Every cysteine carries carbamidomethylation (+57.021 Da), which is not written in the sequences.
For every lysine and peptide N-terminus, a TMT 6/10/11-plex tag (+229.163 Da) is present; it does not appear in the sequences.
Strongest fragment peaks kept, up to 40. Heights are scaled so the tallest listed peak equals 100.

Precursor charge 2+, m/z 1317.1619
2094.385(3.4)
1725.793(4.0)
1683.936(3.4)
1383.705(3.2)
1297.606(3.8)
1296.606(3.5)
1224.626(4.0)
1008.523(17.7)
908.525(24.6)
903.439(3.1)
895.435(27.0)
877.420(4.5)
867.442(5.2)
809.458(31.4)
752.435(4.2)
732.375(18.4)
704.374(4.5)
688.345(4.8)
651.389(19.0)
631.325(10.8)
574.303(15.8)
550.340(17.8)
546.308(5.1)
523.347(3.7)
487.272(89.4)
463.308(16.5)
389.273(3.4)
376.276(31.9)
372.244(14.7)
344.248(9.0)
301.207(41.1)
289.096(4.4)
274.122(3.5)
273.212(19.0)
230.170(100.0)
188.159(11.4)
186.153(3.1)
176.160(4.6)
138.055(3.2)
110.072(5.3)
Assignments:
y1 +K	376.276
y2 +S	463.308
y3 +S	550.340
y4 +T	651.389
y5 +T	752.435
y6 +G	809.458
y7 +V	908.525
y10 +SND	1224.626
b1 +A	301.207
b2 +A	372.244
b3 +D	487.272
b4 +S	574.303
b5 +G	631.325
b6 +T	732.375
b7 +Y	895.435
b8 +I	1008.523
b10 +CQ	1296.606
b14	1725.793
b7-H2O	877.420
a1	273.212
a2	344.248
a4	546.308
a6	704.374
a7	867.442
IC internal	274.122
CQ internal	289.096
cleaved tag	230.170
b10 isotope	1297.606
Candidate peptides:
1. AADSGTYICQLSNDVGTTSSK (confidence 0.99)
PTMs: only the fixed ones; Explained intensity: 91%; Bonds covered: 17 of 20; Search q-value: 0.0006; From protein: Titin (Ttn, A2ASS6); Location: 5720-5740; Organism: Mus musculus; Order not shown by the fragments: C9-Q10, S12-D14

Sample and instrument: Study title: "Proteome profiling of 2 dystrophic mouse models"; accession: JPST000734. Source species: Mus musculus. Sample conditions: strain: C57BL/6 background; material: tibialis anterior muscle; health: mixed: healthy and Duchenne muscular dystrophy models; time: 16 weeks of age; multiplexed genotypes: wild type, mdx, mdx52 (3 mice each); fraction: IEF fraction 23. Digest: trypsin. Data were collected with HCD fragmentation on Q Exactive.